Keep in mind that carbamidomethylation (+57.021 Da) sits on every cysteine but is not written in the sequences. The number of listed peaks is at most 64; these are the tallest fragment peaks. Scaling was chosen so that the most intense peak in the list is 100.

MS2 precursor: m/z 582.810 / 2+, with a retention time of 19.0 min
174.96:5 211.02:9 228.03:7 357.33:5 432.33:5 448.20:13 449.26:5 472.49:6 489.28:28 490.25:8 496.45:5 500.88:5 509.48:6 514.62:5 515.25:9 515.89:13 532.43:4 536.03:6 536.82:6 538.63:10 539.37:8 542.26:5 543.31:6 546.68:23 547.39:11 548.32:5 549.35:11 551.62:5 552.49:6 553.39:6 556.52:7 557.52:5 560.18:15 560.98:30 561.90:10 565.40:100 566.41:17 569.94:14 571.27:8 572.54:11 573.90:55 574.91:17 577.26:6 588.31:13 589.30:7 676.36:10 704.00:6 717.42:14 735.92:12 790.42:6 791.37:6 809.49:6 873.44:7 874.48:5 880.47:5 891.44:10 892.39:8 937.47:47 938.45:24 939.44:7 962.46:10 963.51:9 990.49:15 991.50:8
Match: ARGYEVGGTVR
Certainty: 99%
Molecular formula: C49H81N17O16 | Monoisotopic mass: 1163.6047 Da | Matched intensity: 44% | Backbone bonds with an ion: 10 of 10 | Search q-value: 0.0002 | Measured neutral mass: 1163.605 Da
What each peak is:
174.96 5 none
211.02 9 b2-NH3
228.03 7 b2
357.33 5 y3-H2O
432.33 5 y4
448.20 13 b4
449.26 5 b4+i
472.49 6 none
489.28 28 y5
490.25 8 y5+i
496.45 5 none
500.88 5 none
509.48 6 none
514.62 5 none
515.25 9 none
515.89 13 none
532.43 4 none
536.03 6 none
536.82 6 none
538.63 10 none
539.37 8 none
542.26 5 none
543.31 6 none
546.68 23 none
547.39 11 y10(2+)
548.32 5 none
549.35 11 none
551.62 5 none
552.49 6 none
553.39 6 none
556.52 7 none
557.52 5 none
560.18 15 b5-NH3
560.98 30 none
561.90 10 none
565.40 100 none
566.41 17 none
569.94 14 none
571.27 8 y6-NH3
572.54 11 none
573.90 55 prec-H2O(2+)
574.91 17 none
577.26 6 b5
588.31 13 y6
589.30 7 y6+i
676.36 10 b6
704.00 6 none
717.42 14 y7
735.92 12 none
790.42 6 b8
791.37 6 none
809.49 6 none
873.44 7 b9-H2O
874.48 5 none
880.47 5 y8
891.44 10 b9
892.39 8 none
937.47 47 y9
938.45 24 y9+i
939.44 7 none
962.46 10 none
963.51 9 none
990.49 15 b10
991.50 8 b10+i

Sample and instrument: Protein cleavage by trypsin. Instrument used: LTQ Orbitrap Elite. Fragmentation used: CID. Fragments were measured at unit resolution, so match them within 0.5 m/z.